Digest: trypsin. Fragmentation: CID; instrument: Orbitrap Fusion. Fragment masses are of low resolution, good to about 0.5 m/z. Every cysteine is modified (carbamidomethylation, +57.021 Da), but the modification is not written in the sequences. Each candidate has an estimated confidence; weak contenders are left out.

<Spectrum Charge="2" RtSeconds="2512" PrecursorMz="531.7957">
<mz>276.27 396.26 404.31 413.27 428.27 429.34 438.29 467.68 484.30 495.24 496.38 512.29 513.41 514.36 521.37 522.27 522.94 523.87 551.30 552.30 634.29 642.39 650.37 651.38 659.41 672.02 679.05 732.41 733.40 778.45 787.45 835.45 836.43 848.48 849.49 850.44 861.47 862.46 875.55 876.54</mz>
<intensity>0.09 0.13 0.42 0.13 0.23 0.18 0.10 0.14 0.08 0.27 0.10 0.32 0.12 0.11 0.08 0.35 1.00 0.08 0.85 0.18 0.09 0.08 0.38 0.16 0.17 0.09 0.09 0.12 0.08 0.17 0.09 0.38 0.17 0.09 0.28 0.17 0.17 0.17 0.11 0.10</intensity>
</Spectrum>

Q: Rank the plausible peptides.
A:
1. AGVGQVFGATR	secure, 99%

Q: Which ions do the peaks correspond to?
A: 404.31: y4+ | 551.30: y5+ | 650.37: y6+ | 778.45: y7+ | 835.45: y8+ | 413.27: b5+ | 512.29: b6+ | 659.41: b7+ | 787.45: b9+ | 396.26: b5-NH3+ | 495.24: b6-NH3+ | 642.39: b7-NH3+ | 484.30: a6+ | 276.27: y2+ or y5++ | 522.94: prec-H2O++ | 496.38: b6-NH3+ M+1 | 513.41: b6+ M+1 | 552.30: y5+ M+1 | 651.38: y6+ M+1 | 836.43: y8+ M+1

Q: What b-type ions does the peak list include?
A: b5, b6, b7 and b9.

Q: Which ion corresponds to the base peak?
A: What appears at m/z 522.94 is prec-H2O++, namely the whole peptide after loss of water.